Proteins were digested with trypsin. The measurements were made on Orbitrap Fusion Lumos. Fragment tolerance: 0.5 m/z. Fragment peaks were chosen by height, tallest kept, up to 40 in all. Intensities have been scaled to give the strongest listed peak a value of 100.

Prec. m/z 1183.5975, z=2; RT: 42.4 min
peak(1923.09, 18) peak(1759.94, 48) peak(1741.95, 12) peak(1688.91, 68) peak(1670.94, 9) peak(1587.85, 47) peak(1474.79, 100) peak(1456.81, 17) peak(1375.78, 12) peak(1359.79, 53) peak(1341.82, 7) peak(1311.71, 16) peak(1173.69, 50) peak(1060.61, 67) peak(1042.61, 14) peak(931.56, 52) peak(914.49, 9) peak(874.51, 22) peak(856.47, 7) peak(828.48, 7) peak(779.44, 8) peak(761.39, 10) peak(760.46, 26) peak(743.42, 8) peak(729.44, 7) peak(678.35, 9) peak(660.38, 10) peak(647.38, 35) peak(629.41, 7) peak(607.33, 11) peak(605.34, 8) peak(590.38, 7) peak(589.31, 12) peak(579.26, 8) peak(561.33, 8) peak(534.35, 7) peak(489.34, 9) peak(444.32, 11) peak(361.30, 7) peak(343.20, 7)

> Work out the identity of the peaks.
1474.79 [y13+], 1688.91 [y15+], 1060.61 [y10+], 1359.79 [y12+], 931.56 [y9+], 1173.69 [y11+], 1759.94 [y16+], 1587.85 [y14+], 647.38 [y6+], 760.46 [y7+], 874.51 [y8+ or b9-H2O+], 1923.09 [y17+], 1456.81 [y13-H2O+], 1042.61 [y10-H2O+], 1741.95 [y16-H2O+], 589.31 [b6-H2O+], 607.33 [b6+], 444.32 [b5+], 660.38 [b7-H2O+], 489.34 [y4+], 914.49 [y9-NH3+], 1670.94 [y15-H2O+], 678.35 [b7+], 579.26 [a6+], 743.42 [y7-NH3+], 779.44 [b8+], 343.20 [b4+], 361.30 [y3+], 1341.82 [y12-H2O+], 856.47 [y8-H2O+], 629.41 [y6-H2O+], 590.38 [y5+]

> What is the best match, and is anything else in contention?
GVADTYATIDWIEGNLGTQLTK
Confidence: 99%

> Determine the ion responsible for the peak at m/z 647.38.
For m/z 647.38, the assignment is y6+: the last 6 residues (GTQLTK), charge 1+.

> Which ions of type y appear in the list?
y3, y4, y5, y6, y7, y9, y10, y11, y12, y13, y14, y15, y16 and y17.

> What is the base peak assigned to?
Peak m/z 1474.79 -> y13+: the last 13 residues (DWIEGNLGTQLTK), charge 1+.